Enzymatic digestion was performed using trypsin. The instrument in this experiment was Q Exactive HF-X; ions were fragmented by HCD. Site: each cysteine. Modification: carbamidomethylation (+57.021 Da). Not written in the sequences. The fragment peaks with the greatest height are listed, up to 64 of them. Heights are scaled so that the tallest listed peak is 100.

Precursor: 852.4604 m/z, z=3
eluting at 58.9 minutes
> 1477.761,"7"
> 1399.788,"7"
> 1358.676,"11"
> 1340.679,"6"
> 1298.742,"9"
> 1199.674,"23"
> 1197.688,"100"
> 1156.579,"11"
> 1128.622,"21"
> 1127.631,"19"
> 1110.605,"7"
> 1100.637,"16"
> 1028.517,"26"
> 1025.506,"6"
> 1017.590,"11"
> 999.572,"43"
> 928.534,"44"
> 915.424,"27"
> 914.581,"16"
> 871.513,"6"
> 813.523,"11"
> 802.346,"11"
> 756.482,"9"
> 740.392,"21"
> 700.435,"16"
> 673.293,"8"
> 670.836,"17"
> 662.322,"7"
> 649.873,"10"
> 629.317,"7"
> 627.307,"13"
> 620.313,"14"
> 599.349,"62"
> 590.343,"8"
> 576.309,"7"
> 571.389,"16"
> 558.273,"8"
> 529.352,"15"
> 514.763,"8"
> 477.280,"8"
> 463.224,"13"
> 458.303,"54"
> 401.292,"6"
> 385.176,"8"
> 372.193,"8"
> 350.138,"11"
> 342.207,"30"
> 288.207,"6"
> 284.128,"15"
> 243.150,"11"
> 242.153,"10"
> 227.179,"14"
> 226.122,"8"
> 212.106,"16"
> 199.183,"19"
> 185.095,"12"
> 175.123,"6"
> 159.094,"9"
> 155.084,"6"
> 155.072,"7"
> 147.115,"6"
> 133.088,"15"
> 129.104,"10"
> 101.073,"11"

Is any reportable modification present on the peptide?
No, nothing to report.

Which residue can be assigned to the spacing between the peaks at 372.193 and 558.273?
The residue matching the gap of 186.080 is tryptophan (W), residue mass 186.079.

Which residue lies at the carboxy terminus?
K (lysine).

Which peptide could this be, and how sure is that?
1) NKEWDELLQTTPGETLEIPTLK, 99%

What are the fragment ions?
101.073: Imm-Q, 129.104: y1-H2O, 147.115: y1, 155.084: int(PG), 159.094: Imm-W, 226.122: b2-NH3, 242.153: int(LQ), 243.150: b2, 284.128: int(PGE), 342.207: y6-NH3²⁺, 372.193: b3, 385.176: int(TPGE), 458.303: y4, 514.763: b8²⁺, 558.273: b4, 571.389: y5, 590.343: y11-H2O²⁺, 599.349: y11²⁺, 620.313: b10-H2O²⁺, 627.307: int(PGETLE), 629.317: b10²⁺, 649.873: y12²⁺, 670.836: b11-H2O²⁺, 700.435: y6, 802.346: b6, 813.523: y7, 915.424: b7, 1028.517: b8, 1100.637: y10, 1156.579: b9, 1197.688: y11, 1298.742: y12, 1340.679: b11-H2O, 1358.676: b11, 1399.788: y13
Looks chimeric with: LLDYAQAGDNIGALLR, 2+, precursor 851.97. Ions: 175.123: y1, 227.179: b2, 288.207: y2, 401.292: y3, 529.352: y5, 576.309: b5, 756.482: y7, 871.513: y8, 928.534: y9, 999.572: y10, 1127.631: y11